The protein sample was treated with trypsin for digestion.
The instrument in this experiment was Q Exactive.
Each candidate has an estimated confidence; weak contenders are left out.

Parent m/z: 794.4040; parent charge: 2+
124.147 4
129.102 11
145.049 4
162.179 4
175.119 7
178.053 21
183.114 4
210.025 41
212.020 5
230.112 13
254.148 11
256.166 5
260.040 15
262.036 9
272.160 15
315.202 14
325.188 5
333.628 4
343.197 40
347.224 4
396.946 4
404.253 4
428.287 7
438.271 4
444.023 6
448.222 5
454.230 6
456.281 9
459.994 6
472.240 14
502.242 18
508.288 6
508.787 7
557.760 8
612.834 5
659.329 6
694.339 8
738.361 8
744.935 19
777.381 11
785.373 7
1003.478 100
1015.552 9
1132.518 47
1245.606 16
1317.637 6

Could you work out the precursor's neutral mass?
It is 1586.793 Da, since (m/z − 1.00728) × 2 gives that value.

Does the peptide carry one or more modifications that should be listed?
Negative.

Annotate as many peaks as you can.
175.119 (y1), 183.114 (b2-H2O), 230.112 (internal SAA), 254.148 (b3-H2O), 256.166 (internal AAI), 272.160 (b3), 315.202 (a4), 325.188 (b4-H2O), 343.197 (b4), 428.287 (a5), 438.271 (b5-H2O), 456.281 (b5), 502.242 (y9^2), 557.760 (y10-H2O^2), 694.339 (y13^2), 777.381 (y7), 1003.478 (y9), 1132.518 (y10), 1245.606 (y11)

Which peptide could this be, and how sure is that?
ISAAIEPESGKSNER
ID confidence: firm
Also possible: -

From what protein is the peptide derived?
Splicing regulatory glutamine/lysine-rich protein 1 (SREK1, Q8WXA9, Homo sapiens), residues 173 to 187; number of other genes with the same peptide: 1.